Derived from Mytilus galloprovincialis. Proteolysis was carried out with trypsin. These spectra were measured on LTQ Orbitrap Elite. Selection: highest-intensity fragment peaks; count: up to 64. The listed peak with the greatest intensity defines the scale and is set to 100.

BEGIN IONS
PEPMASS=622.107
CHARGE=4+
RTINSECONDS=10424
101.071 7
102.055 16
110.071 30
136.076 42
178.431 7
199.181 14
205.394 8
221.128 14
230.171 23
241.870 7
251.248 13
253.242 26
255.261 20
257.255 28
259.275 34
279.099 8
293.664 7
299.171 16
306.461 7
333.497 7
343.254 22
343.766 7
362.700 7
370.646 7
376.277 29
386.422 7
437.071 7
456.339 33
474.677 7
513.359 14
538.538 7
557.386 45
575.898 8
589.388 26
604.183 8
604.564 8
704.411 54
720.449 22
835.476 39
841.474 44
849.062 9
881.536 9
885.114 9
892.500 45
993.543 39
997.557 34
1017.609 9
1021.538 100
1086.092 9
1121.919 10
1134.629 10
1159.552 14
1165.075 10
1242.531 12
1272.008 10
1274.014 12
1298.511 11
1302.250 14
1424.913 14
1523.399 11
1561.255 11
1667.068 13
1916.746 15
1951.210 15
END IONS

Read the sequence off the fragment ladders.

The precursor is at m/z 622.107, its charge is 4+, and its neutral mass is 2484.399 Da.

y ladder as read from the C-terminus, with water plus a proton (19.018) as the base:
y1 376.277: +357.259 = K(+229.16)
y3 589.388: +213.111 = possibly G + R, or N + V
y4 704.411: +115.023 = D
y5 841.474: +137.063 = H
y? 997.557: +156.083 = possibly R, or G + V
Delta (MH+ - last y): 1487.85 = a gap that this step does not resolve

Reading the b ions from the N-terminus, with a proton (1.007) as the start:
b1 343.254: +342.247 = L/I with the terminal +229.16
b2 456.339: +113.085 = L/I
b3 557.386: +101.047 = T
b4 720.449: +163.063 = Y
b5 835.476: +115.027 = D
b6 892.500: +57.024 = G
b7 1021.538: +129.038 = E
b8 1134.629: +113.091 = L/I

Given the precursor mass, the b ion at 1134.629 and the y ion at 997.557 break bonds that are 354.23 apart: a gap that this step does not resolve

Reading, N- to C-terminus: (tmt)-LLTYDGEL(354.23 Da)(156.083 Da)HD(213.111 Da)K(tmt) (unresolved stretches are given as masses). Mass does not tell L from I, so L stands for either.

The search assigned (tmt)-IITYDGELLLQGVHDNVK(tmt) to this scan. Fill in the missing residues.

The gap of 354.23 is LLQ, calculated 354.227.
The gap of 156.083 is GV, calculated 156.090.
The gap of 213.111 is NV, calculated 213.111.
The whole peptide comes to 2484.399 Da, against 2484.399 measured.

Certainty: 0.99
Annotation:
y1: 376.277
y3: 589.388
y4: 704.411
y5: 841.474
y7: 997.557
b1: 343.254
b2: 456.339
b3: 557.386
b4: 720.449
b5: 835.476
b6: 892.500
b7: 1021.538
b8: 1134.629
a7: 993.543
YD internal: 279.099
LQG internal: 299.171
imm Q: 101.071
imm E: 102.055
imm H: 110.071
imm Y: 136.076
tag ion: 230.171